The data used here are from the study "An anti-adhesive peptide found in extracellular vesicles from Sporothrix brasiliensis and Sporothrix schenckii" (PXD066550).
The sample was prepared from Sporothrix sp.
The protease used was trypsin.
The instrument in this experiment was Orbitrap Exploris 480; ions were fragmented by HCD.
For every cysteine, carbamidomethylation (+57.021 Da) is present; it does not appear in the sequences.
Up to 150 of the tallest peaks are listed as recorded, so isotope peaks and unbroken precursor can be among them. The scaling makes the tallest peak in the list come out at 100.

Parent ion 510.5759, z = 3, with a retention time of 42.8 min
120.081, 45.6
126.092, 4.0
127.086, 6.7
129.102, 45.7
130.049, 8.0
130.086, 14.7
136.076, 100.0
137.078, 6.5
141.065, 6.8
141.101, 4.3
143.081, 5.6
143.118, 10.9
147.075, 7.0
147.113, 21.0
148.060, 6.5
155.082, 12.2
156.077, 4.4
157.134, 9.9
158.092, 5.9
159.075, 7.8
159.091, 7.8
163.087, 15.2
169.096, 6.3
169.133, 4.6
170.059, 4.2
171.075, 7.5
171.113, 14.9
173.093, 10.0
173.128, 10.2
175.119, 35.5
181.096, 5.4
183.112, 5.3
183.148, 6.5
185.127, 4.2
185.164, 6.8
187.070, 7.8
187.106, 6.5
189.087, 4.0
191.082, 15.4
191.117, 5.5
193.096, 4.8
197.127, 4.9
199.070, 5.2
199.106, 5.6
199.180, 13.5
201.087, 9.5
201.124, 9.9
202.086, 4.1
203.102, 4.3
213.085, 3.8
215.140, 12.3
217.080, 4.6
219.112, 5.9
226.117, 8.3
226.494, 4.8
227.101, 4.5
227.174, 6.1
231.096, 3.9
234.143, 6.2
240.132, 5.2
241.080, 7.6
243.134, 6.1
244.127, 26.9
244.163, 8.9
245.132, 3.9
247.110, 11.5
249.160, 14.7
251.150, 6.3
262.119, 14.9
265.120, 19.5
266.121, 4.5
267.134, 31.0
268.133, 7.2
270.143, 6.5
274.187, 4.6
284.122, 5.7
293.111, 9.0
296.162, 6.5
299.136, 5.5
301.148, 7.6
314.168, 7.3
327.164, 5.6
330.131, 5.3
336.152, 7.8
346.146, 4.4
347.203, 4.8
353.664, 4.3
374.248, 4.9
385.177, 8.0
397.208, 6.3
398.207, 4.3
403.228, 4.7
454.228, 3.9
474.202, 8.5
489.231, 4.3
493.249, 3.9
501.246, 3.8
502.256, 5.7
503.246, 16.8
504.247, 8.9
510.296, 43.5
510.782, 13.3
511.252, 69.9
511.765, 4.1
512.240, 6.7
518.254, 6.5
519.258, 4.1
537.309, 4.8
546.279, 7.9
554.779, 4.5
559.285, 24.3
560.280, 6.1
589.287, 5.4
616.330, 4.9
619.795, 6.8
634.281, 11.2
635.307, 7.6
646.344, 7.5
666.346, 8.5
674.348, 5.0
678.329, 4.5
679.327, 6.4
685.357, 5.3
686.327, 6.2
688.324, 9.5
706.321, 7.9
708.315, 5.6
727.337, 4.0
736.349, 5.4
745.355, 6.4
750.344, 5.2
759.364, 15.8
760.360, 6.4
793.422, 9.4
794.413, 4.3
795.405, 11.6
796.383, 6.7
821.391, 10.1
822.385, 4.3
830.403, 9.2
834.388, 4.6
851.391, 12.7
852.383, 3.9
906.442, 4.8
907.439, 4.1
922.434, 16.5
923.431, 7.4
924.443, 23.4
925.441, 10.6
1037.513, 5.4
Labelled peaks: 136.076 imm(Y), 175.119 y(1), 924.443 y(7), 265.120 a(2), 795.405 y(6), 925.441 y(7) isotope, 293.111 b(2), 666.346 y(5), 546.279 y(9)-NH3^2, 314.168 internal EAI, 296.162 internal EAI-H2O, 137.078 imm(Y) isotope, 158.092 y(1)-NH3, 1037.513 y(8), 330.131 internal EEA, 374.248 y(3), 537.309 y(4), 906.442 y(7)-H2O, 554.779 y(9)^2, 266.121 a(2) isotope, 398.207 y(6)^2, 907.439 y(7)-H2O isotope
Top hit: YEEAIEEEYAKR - very strong
PTMs: none
Elemental formula: C67H100N16O25
Monoisotopic mass: 1528.7046 Da
Share of listed intensity explained: 20%
Cleavages seen: 9 of 11
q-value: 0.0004
Protein: RPEL repeat protein (SEUCBS140593_003848, A0ABP0BI74)
Observed mass: 1528.706 Da